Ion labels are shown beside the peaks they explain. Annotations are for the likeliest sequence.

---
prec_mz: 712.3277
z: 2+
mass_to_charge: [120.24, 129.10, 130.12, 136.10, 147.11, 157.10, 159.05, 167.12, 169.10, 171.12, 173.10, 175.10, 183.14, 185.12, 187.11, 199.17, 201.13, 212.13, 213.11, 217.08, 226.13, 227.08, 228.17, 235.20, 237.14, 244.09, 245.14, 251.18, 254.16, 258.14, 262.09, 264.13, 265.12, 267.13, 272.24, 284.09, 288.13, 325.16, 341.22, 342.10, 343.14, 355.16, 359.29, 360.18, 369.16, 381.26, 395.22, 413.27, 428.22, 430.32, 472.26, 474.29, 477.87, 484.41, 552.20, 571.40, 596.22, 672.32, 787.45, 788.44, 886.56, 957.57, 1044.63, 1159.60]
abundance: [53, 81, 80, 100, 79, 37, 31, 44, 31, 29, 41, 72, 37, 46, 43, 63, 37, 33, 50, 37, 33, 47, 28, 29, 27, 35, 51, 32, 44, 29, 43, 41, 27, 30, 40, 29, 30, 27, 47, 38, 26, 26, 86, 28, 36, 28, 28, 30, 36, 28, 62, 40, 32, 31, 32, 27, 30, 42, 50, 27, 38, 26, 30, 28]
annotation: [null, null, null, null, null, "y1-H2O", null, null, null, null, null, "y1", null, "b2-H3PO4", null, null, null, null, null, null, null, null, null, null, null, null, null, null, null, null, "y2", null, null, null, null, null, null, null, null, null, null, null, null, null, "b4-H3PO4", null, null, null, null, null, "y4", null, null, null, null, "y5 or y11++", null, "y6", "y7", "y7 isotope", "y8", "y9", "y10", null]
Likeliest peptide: DS[Phospho]PSAVDTVPLSR - 0.98
Intensity explained: 21% | Bond coverage: 8 of 12 | Source protein: GDP-D-glucose phosphorylase 1 (Gdpgp1, Q3TLS3) | Location: 46-58 | Taxon: Mus musculus | Observed mass: 1422.641 Da | Order taken from the database: D1-P3, T8-V9, P10-L11

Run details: This one is from Mus musculus. The data come from Orbitrap Fusion Lumos. The fragment scans are low resolution (about ±0.5 m/z).